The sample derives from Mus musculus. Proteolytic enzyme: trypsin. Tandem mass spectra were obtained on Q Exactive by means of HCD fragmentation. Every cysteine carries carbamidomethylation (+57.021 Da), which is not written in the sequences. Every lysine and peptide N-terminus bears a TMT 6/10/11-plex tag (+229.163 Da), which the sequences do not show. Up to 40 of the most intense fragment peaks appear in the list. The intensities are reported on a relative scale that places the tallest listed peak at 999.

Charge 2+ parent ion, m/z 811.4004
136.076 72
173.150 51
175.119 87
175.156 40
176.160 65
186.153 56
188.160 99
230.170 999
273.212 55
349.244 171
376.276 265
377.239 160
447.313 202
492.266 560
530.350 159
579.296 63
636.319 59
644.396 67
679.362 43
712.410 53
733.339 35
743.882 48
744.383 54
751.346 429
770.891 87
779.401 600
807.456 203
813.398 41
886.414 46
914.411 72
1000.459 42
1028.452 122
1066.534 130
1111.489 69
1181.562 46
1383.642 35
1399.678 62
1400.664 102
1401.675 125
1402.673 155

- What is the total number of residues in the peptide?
  10 amino acid residues.

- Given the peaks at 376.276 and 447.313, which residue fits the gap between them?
  A difference of 71.037 is observed; it matches alanine (A), residue mass 71.037.

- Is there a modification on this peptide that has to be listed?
  Yes. Reportable: oxidation on M8.

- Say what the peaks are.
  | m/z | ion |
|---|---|
| 376.28 | y1 |
| 447.31 | y2 |
| 377.24 | b1 |
| 492.27 | b2 |
| 579.30 | b3 |
| 636.32 | b4 |
| 751.35 | b5 |
| 914.41 | b6 |
| 1028.45 | b7 |
| 530.35 | y3-CH4SO |
| 644.40 | y4-CH4SO |
| 807.46 | y5-CH4SO |
| 1066.53 | y8-CH4SO |
| 1181.56 | y9-CH4SO |
| 733.34 | b5-H2O |
| 1111.49 | b8-CH4SO |
| 349.24 | a1 |
| 886.41 | a6 |
| 1000.46 | a7 |
| 779.40 | p-CH4SO²⁺ |
| 136.08 | imm(Y) |
| 230.17 | intact tag |

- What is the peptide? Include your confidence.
  FDSGDYNM(+15.99)AK
Match probability: 0.99

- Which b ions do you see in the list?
  b1, b2, b3, b4, b5, b6 and b7.

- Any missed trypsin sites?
  None were missed.

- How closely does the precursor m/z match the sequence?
  From the calculated m/z, 811.4003, an error of +0.2 ppm follows.